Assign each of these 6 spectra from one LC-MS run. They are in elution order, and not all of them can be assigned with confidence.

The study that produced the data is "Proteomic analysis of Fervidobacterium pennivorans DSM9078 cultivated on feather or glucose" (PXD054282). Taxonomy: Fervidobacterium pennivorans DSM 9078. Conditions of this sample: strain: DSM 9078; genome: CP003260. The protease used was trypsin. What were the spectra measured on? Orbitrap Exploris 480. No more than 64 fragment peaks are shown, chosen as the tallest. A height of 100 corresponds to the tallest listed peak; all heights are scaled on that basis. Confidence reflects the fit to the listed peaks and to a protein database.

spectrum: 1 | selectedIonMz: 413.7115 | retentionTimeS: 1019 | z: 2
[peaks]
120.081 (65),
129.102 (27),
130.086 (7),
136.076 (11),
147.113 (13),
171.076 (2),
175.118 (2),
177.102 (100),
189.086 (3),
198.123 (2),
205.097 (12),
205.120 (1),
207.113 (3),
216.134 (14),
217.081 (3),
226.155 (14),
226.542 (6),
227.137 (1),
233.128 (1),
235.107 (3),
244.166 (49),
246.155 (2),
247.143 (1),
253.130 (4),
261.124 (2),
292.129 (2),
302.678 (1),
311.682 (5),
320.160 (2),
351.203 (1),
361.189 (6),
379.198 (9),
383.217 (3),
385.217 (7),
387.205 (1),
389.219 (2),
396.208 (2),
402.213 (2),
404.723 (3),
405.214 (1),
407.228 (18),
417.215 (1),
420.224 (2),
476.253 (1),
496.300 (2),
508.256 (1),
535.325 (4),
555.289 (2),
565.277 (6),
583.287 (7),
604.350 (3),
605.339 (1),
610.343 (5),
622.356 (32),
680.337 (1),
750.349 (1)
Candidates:
1. SENLHAR (moderate, 70%)
Matched peaks: {"y1": 175.118, "y2": 246.155, "y3": 383.217, "y4": 496.300, "y5": 610.343, "b2": 217.081, "y6-H2O++": 361.189, "a2": 189.086}

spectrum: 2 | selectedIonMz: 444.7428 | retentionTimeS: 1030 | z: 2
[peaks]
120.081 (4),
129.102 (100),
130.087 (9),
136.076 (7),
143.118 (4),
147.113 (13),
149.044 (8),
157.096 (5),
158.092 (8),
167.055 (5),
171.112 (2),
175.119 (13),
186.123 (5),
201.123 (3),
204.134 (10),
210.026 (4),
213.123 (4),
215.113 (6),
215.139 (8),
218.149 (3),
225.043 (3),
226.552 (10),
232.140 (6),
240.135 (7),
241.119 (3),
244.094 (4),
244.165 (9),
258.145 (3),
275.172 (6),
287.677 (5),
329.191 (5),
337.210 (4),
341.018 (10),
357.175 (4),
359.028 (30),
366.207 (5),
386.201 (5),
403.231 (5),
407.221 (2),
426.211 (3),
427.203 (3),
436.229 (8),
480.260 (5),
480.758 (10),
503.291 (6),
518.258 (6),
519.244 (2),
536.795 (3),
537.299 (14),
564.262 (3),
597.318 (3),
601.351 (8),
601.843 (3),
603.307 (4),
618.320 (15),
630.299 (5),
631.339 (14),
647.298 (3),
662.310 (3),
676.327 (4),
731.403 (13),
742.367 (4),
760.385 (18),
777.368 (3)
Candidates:
1. KELDQAGK (very strong, 99%)
Chemical formula: C37H65N11O14
Calculated monoisotopic mass: 887.4712 Da
Bonds covered: 7 of 7
Organism: Fervidobacterium pennivorans
Peptide ends: one end was not made by the enzyme
Order not fixed by the main ion series: none
Matched peaks: {"y1": 147.113, "y2": 204.134, "y3": 275.172, "y4": 403.231, "y5": 518.258, "y6": 631.339, "y7": 760.385, "b2": 258.145, "b7": 742.367, "y1-H2O": 129.102, "y1-NH3": 130.087, "y2-H2O": 186.123, "y4-NH3": 386.201, "b2-H2O": 240.135, "b2-NH3": 241.119, "precursor-NH3++": 436.229, "internal-LDQ": 357.175}

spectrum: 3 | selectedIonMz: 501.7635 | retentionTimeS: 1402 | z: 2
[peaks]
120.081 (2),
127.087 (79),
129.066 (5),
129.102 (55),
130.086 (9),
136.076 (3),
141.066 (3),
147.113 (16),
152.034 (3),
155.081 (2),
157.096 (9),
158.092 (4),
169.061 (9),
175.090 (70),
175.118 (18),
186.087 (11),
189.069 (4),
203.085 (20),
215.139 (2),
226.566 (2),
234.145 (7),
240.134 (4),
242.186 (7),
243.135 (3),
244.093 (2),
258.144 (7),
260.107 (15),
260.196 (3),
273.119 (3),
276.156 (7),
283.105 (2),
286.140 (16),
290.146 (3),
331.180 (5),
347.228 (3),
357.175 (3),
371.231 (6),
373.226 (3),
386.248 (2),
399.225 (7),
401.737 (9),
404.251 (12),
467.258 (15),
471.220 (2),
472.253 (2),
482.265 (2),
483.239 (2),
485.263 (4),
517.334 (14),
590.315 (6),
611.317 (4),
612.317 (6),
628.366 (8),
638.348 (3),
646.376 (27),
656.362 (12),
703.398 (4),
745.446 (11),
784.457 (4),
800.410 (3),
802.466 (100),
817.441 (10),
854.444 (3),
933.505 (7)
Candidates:
1. GQNLNELSK (strong, 90%)
Chemical formula: C41H71N13O16
Calculated monoisotopic mass: 1001.5142 Da
Bonds covered: 6 of 8
Organism: Fervidobacterium pennivorans
Peptide ends: one end was not made by the enzyme
Order not fixed by the main ion series: G1-Q2, N5-E6
Matched peaks: {"y1": 147.113, "y2": 234.145, "y3": 347.228, "y5": 590.315, "y6": 703.398, "y7": 817.441, "b2": 186.087, "y1-H2O": 129.102, "y1-NH3": 130.086, "y7-NH3": 800.410, "b2-NH3": 169.061, "b3-NH3": 283.105, "a2": 158.092}

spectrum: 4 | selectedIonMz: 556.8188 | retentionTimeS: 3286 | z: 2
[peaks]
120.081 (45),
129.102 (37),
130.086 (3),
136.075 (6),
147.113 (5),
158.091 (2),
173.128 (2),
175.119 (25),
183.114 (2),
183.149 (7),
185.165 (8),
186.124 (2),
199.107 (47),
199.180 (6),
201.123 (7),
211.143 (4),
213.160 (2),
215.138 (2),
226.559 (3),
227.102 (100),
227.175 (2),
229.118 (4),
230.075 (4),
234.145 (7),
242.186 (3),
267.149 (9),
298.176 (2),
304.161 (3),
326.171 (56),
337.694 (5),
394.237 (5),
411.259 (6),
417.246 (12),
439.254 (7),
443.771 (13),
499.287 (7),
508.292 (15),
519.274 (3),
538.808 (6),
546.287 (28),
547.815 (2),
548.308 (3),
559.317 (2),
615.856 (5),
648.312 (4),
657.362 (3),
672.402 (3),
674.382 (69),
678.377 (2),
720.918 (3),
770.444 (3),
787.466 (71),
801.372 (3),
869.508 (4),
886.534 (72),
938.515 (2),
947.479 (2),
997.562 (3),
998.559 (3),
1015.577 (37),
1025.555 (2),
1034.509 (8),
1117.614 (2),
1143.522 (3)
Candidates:
1. PEVIKELER (very strong, 99%)
Chemical formula: C49H85N13O16
Calculated monoisotopic mass: 1111.6237 Da
Bonds covered: 8 of 8
Organism: Fervidobacterium pennivorans
Peptide ends: one end was not made by the enzyme
Order not fixed by the main ion series: none
Matched peaks: {"y1": 175.119, "y2": 304.161, "y3": 417.246, "y4": 546.287, "y5": 674.382, "y5++": 337.694, "y6": 787.466, "y6++": 394.237, "y7": 886.534, "y7++": 443.771, "y8": 1015.577, "y8++": 508.292, "b2": 227.102, "b3": 326.171, "b4": 439.254, "b8": 938.515, "y1-NH3": 158.091, "y5-NH3": 657.362, "y6-NH3": 770.444, "y7-NH3": 869.508, "y8-H2O": 997.562, "y8-NH3": 998.559, "y8-H2O++": 499.287, "b6-H2O": 678.377, "a2": 199.107, "a3": 298.176, "a4": 411.259, "precursor-H2O++": 547.815, "precursor-NH3++": 548.308, "internal-VI-CO": 185.165, "internal-EV-CO": 201.123, "internal-VI": 213.160, "internal-EV": 229.118, "internal-IK": 242.186}

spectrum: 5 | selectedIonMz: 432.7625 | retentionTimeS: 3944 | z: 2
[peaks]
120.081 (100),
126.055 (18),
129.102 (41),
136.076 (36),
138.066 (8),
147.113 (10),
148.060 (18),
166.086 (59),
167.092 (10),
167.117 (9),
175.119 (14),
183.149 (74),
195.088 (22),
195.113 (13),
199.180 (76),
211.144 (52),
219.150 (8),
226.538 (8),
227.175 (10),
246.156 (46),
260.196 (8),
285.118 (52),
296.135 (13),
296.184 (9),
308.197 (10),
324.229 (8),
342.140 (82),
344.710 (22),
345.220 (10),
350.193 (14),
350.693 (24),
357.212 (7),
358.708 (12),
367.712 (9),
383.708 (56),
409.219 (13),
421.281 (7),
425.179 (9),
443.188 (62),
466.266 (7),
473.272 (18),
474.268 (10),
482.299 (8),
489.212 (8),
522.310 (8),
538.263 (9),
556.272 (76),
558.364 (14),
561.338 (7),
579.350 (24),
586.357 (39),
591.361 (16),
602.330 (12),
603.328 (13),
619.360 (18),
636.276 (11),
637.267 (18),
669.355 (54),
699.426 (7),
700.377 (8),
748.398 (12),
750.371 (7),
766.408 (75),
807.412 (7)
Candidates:
1. KTSGVLIF (weak, 45%)
Matched peaks: {"y1": 166.086, "b5": 473.272, "b6": 586.357, "b7": 699.426, "a6": 558.364, "imm(F)": 120.081}

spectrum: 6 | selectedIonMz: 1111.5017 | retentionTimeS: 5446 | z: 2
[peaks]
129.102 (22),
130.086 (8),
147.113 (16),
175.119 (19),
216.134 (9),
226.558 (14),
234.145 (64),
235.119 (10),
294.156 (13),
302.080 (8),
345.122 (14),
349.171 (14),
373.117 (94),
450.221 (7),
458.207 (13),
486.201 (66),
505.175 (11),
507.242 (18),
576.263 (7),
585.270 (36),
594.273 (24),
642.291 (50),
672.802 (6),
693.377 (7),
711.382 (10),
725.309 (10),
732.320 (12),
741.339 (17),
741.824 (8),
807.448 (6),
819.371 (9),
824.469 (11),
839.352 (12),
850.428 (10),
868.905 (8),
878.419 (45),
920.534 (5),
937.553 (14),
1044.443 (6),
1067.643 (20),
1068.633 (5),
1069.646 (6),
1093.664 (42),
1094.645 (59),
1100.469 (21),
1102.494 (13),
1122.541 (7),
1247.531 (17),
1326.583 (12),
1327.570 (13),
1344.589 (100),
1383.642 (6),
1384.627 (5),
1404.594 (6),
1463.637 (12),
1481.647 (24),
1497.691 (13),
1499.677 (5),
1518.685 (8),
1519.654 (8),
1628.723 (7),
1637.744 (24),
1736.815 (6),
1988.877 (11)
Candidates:
1. C[+39.9949]TGALVGVHPFGGFNMSGTDSK (moderate, 70%)
Matched peaks: {"y1": 147.113, "y2": 234.145, "y3": 349.171, "y4": 450.221, "y5": 507.242, "y6": 594.273, "y7": 725.309, "y8": 839.352, "y11": 1100.469, "y12": 1247.531, "y13": 1344.589, "y13++": 672.802, "y14": 1481.647, "y16": 1637.744, "y16++": 819.371, "y17": 1736.815, "y17++": 868.905, "b3": 302.080, "b4": 373.117, "b5": 486.201, "b6": 585.270, "b7": 642.291, "b9": 878.419, "b11": 1122.541, "b14": 1383.642, "b15": 1497.691, "b16": 1628.723, "b20": 1988.877, "y1-H2O": 129.102, "y1-NH3": 130.086, "y2-H2O": 216.134, "y6-H2O": 576.263, "y13-H2O": 1326.583, "y13-NH3": 1327.570, "y14-H2O": 1463.637, "y14-H2O++": 732.320, "a4": 345.122, "a5": 458.207, "a9": 850.428, "precursor-H2O++": 1102.494, "internal-HP": 235.119, "internal-GVH": 294.156}